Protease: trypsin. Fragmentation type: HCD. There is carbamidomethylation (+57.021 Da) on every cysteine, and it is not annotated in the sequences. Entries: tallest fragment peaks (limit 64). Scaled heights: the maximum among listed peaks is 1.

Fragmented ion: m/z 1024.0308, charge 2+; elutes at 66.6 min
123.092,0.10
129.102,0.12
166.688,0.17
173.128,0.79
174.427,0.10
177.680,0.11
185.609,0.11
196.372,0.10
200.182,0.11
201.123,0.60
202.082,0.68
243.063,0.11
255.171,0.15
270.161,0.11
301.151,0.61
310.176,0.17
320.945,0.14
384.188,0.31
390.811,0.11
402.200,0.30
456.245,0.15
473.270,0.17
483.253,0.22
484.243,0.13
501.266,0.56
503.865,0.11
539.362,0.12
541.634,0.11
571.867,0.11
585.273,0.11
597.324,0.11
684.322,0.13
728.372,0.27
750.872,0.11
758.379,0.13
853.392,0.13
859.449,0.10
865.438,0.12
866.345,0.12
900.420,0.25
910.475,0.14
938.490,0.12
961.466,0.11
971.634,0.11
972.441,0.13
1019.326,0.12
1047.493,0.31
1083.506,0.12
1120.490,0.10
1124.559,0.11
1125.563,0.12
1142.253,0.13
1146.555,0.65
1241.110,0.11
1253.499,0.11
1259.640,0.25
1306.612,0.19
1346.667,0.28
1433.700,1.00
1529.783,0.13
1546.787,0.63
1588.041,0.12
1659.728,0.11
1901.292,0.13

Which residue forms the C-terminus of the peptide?
Lysine [K].

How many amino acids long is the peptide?
Length: 18 residues.

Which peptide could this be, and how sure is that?
TVSNVISSIVFGDRFDYK
Est. probability: 0.99

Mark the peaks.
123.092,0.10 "unknown"
129.102,0.12 "y1-H2O"
166.688,0.17 "unknown"
173.128,0.79 "a2"
174.427,0.10 "unknown"
177.680,0.11 "unknown"
185.609,0.11 "unknown"
196.372,0.10 "unknown"
200.182,0.11 "unknown"
201.123,0.60 "b2"
202.082,0.68 "int(SN)"
243.063,0.11 "unknown"
255.171,0.15 "unknown"
270.161,0.11 "unknown"
301.151,0.61 "int(VSN)"
310.176,0.17 "y2"
320.945,0.14 "unknown"
384.188,0.31 "b4-H2O"
390.811,0.11 "unknown"
402.200,0.30 "b4"
456.245,0.15 "unknown"
473.270,0.17 "a5"
483.253,0.22 "b5-H2O"
484.243,0.13 "b5-NH3"
501.266,0.56 "b5"
503.865,0.11 "unknown"
539.362,0.12 "unknown"
541.634,0.11 "unknown"
571.867,0.11 "unknown"
585.273,0.11 "unknown"
597.324,0.11 "b6-NH3"
684.322,0.13 "unknown"
728.372,0.27 "y5"
750.872,0.11 "unknown"
758.379,0.13 "unknown"
853.392,0.13 "unknown"
859.449,0.10 "unknown"
865.438,0.12 "unknown"
866.345,0.12 "unknown"
900.420,0.25 "y7"
910.475,0.14 "unknown"
938.490,0.12 "unknown"
961.466,0.11 "unknown"
971.634,0.11 "unknown"
972.441,0.13 "unknown"
1019.326,0.12 "unknown"
1047.493,0.31 "y8"
1083.506,0.12 "unknown"
1120.490,0.10 "unknown"
1124.559,0.11 "unknown"
1125.563,0.12 "unknown"
1142.253,0.13 "unknown"
1146.555,0.65 "y9"
1241.110,0.11 "unknown"
1253.499,0.11 "unknown"
1259.640,0.25 "y10"
1306.612,0.19 "unknown"
1346.667,0.28 "y11"
1433.700,1.00 "y12"
1529.783,0.13 "unknown"
1546.787,0.63 "y13"
1588.041,0.12 "unknown"
1659.728,0.11 "unknown"
1901.292,0.13 "unknown"

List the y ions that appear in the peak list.
y2, y5, y7, y8, y9, y10, y11, y12 and y13.

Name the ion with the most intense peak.
The peak at m/z 1433.700 is assigned to y12, which represents the last 12 residues (SSIVFGDRFDYK), charge 1+.